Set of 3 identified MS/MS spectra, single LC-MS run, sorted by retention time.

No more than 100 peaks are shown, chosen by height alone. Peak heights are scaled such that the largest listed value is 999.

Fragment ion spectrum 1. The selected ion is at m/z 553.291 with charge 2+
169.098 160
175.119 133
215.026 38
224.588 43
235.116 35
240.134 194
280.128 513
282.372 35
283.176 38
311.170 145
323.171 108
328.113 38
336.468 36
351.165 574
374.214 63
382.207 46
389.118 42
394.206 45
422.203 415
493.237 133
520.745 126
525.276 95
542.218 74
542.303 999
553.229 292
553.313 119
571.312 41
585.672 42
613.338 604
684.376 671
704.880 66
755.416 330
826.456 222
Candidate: (pyro)-QAPAAAAPAAQR 0.99
Chemical formula: C47H76N16O15
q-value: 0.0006
Organism: Chlamydomonas reinhardtii
Ions assigned: 169.098 internal AP; 175.119 y1; 240.134 internal APA; 280.128 b3; 311.170 internal APAA; 323.171 a4; 351.165 b4; 374.214 y3; 382.207 internal PAAAA; 394.206 a5; 422.203 b5; 493.237 b6; 525.276 y5-NH3; 542.303 y5; 613.338 y6; 684.376 y7; 755.416 y8; 826.456 y9

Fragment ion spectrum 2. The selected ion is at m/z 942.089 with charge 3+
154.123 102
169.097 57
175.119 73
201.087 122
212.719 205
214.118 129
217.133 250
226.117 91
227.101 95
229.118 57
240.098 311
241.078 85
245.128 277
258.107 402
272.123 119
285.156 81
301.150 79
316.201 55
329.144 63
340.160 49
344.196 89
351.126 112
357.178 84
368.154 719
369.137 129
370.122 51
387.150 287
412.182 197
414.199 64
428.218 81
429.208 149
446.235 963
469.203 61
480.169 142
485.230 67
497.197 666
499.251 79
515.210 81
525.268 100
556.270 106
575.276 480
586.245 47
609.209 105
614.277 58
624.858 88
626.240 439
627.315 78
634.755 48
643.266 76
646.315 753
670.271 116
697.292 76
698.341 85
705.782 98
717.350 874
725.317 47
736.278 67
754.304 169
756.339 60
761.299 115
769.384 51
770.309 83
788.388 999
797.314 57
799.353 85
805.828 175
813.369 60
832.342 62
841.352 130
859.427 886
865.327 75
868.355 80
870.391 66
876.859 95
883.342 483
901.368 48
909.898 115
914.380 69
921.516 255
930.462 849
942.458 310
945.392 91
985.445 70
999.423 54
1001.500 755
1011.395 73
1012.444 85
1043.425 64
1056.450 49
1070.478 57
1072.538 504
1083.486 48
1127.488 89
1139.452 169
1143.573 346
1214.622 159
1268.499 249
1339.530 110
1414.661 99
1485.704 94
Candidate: (pyro)-QQQEEQEQQEAAEAAAAAAAAAAEPSSR 0.99
Chemical formula: C113H178N36O49
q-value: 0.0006
Ions assigned: 175.119 y1; 201.087 internal EA; 214.118 internal AAA; 227.101 internal EP; 240.098 b2; 258.107 internal QE; 272.123 internal EAA; 285.156 internal AAAA; 329.144 internal QEA; 340.160 a3; 351.126 b3-NH3; 368.154 b3; 369.137 internal QEE-H2O; 387.150 internal QEE; 429.208 y4-NH3; 446.235 y4; 469.203 a4; 480.169 b4-NH3; 497.197 b4; 515.210 internal QQEE; 575.276 y5; 609.209 b5-NH3; 626.240 b5; 646.315 y6; 717.350 y7; 754.304 b6; 788.388 y8; 859.427 y9; 865.327 b7-H2O; 883.342 b7; 930.462 y10; 1001.500 y11; 1011.395 b8; 1072.538 y12; 1139.452 b9; 1143.573 y13; 1214.622 y14; 1268.499 b10; 1339.530 b11

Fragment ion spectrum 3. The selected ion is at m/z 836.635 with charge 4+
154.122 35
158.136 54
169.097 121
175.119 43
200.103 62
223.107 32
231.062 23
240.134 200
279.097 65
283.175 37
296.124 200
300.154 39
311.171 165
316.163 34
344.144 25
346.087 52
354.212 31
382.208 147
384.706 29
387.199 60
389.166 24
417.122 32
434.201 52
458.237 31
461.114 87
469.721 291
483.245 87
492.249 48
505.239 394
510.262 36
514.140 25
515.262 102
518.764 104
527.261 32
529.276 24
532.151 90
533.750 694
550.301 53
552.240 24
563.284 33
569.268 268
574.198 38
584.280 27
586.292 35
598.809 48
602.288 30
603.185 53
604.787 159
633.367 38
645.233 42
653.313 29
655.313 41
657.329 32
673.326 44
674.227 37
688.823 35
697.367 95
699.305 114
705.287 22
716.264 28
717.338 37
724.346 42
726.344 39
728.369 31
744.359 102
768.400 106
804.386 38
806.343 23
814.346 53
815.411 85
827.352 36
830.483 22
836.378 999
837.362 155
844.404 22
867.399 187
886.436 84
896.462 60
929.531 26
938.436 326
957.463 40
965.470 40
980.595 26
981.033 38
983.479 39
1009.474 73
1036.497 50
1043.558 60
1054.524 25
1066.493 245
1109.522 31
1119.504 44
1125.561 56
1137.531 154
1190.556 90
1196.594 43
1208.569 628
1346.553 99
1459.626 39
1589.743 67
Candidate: FPDGPGGAPAAAGAAPAAAAPAFAQSAAAADDDDLYN 0.90
Chemical formula: C146H211N39O52
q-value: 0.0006
Organism: Chlamydomonas reinhardtii
Ions assigned: 200.103 internal AAG; 240.134 internal APA; 279.097 y2-NH3; 296.124 y2; 311.171 internal APAA; 316.163 internal PAF; 344.144 internal DDL; 346.087 internal DDD; 382.208 internal PAAAA; 417.122 internal ADDD; 434.201 internal FAQS; 461.114 internal DDDD; 515.262 internal PAFAQ; 699.305 b8; 867.399 b10; 938.436 b11; 1009.474 b12; 1066.493 b13; 1137.531 b14; 1190.556 b15-H2O; 1208.569 b15

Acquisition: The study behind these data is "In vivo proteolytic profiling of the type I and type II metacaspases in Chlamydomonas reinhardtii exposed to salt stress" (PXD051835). The sample analysed here came from Chlamydomonas reinhardtii. Digestion: trypsin. The measurements were made on Q Exactive HF.